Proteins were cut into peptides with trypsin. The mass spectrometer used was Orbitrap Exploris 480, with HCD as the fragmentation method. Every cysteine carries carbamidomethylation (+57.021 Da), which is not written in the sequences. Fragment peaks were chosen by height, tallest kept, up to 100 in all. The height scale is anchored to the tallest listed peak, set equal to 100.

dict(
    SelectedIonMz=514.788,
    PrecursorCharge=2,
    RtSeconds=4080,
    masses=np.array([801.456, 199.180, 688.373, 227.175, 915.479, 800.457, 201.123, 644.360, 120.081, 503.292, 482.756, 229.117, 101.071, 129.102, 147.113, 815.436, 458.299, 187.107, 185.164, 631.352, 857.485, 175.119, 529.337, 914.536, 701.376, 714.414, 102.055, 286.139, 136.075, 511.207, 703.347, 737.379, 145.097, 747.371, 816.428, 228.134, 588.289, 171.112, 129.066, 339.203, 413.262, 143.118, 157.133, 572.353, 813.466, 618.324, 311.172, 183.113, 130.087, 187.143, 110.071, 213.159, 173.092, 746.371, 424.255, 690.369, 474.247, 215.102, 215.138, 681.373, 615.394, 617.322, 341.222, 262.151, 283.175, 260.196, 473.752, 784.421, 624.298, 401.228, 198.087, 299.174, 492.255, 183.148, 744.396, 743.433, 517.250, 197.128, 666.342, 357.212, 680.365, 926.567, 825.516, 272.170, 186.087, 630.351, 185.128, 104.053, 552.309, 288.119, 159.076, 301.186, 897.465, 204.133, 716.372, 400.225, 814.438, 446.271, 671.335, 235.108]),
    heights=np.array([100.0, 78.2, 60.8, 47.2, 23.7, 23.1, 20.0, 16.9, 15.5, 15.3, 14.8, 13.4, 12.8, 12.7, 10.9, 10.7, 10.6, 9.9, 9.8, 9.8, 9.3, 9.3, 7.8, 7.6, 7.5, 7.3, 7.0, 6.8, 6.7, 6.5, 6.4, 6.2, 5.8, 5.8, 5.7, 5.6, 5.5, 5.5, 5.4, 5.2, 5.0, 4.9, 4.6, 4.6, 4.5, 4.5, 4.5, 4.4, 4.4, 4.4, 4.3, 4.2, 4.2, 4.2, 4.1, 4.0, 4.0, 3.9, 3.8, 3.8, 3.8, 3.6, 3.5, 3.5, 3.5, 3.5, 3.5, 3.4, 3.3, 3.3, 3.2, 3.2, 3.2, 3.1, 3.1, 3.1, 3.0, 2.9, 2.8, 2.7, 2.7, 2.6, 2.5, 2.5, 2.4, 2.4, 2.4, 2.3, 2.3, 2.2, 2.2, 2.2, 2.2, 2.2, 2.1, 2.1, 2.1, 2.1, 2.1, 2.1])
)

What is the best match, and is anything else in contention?
IDGVDAPTLK, probability 90%

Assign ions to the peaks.
915.479: y(9)
800.457: y(8)
201.123: a(2)
644.360: y(6)
229.117: b(2)
129.102: y(1)-H2O
147.113: y(1)
458.299: y(4)
529.337: y(5)
286.139: b(3)
130.087: y(1)-NH3
260.196: y(2)
743.433: y(7)
897.465: y(9)-H2O

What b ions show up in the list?
b2 and b3.